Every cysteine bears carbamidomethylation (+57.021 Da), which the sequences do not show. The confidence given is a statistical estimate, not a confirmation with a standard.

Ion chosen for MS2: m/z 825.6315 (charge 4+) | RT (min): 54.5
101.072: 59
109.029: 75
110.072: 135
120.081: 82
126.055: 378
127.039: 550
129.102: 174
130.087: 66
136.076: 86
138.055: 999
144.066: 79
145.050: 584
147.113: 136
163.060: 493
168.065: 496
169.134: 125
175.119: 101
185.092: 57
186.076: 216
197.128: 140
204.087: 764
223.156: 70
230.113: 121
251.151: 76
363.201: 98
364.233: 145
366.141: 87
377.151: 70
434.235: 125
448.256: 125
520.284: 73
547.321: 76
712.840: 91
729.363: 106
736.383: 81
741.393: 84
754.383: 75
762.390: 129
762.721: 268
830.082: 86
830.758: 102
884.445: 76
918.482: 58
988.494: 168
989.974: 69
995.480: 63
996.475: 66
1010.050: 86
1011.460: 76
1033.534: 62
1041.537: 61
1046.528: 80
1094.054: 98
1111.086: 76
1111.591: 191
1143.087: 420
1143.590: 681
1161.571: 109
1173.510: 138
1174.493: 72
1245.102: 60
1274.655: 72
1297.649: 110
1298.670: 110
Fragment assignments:
ion	m/z
y1 +K	147.113
y7	884.445
b2 +VP	197.128
b5 +VSH	520.284
b7 +SF	754.383
b9 +PH	988.494
y1-H2O	129.102
y1-NH3	130.087
b7-H2O	736.383
b13-H2O++	729.363
a2	169.134
ox HexNAc fragment	138.055
ox HexNAc fragment	144.066
ox HexNAc-2H2O	168.065
ox HexNAc-H2O	186.076
ox HexNAc	204.087
ox HexHexNAc	366.141
Y1+++	762.390
Y2+++	830.082
Y0++	1041.537
Y1++	1143.087
imm. H	110.072
imm. F	120.081
imm. Y	136.076
Y1+++ iso1	762.721
Y1++ iso1	1143.590
Proposed peptide: VPVSHSFPHPLYN[+1216.4229]M[+15.9949]SLLK as its M+1 isotope, 90%
Modifications: an N-glycan of composition HexNAc2Hex5 on N13 and oxidation on M14
Chemical formula: C143H224N26O60S
Calculated monoisotopic mass: 3297.4997 Da
Backbone bonds with an ion: 6 of 17
Order taken from the database: V1-P2, V3-H5, S6-F7, P8-H9, P10-L11, Y12-L17

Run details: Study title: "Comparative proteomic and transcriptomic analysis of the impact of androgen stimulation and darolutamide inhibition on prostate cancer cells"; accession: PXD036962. The analysed material came from Homo sapiens. Androgen-sensitive VCaP prostate cancer cells were stimulated with the synthetic androgen R1881 and treated with the AR antagonist darolutamide, and profiled by label-free proteomics at two time points. The study compares protein responses with transcript responses to androgen stimulation and AR inhibition. Sample conditions: strain: VCaP; material: prostate cancer cell line. Proteolytic enzyme: trypsin. MS2 spectra: HCD, acquired on Q Exactive Plus.